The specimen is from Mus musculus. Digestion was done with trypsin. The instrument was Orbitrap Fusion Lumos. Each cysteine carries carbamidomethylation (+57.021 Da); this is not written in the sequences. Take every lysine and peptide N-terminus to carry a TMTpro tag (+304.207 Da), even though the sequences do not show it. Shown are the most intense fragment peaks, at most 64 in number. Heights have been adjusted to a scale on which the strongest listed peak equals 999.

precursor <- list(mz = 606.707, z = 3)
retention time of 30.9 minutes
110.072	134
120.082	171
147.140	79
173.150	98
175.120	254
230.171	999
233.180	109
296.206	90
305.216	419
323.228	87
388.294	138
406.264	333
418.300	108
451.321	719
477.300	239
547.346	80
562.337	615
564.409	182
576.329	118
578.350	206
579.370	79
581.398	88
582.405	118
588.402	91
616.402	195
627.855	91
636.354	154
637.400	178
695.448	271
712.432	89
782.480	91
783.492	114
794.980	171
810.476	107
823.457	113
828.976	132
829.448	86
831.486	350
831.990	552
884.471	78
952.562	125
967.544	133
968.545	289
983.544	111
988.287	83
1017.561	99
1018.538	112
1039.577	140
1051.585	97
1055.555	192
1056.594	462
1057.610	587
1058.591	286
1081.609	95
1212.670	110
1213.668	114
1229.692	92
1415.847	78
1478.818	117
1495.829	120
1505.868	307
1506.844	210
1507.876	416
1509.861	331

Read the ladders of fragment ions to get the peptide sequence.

Precursor (3+) at m/z 606.707: neutral mass 1817.099 Da.

y ions: C-terminus first, starting mass water plus a proton (19.018):
y1 451.321: +432.303 = K(+304.21)
y2 564.409: +113.088 = L/I
y3 695.448: +131.039 = M
y4 810.476: +115.028 = D
y6 952.562: +142.086 = a mass that would fit A + A
y7 1081.609: +129.047 = E
From: last y ion; to: whole peptide (MH+); difference: 736.50 = K(+304.21) with the terminal +304.21

The steps fix KE[142.086 Da]DMLK, where a mass stands for residues that they leave open. I and L are not distinguished.

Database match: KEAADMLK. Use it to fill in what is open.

AA weighs 142.074, for the gap of 142.086.
Calculated mass 1817.090 Da; observed 1817.099 Da.

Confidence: high, 99%
Interpreted peaks: y1 451.321 | y2 564.409 | y3 695.448 | y4 810.476 | y6 952.562 | y7 1081.609 | b5^2 562.337 | b6^2 627.855 | cleaved tag 305.216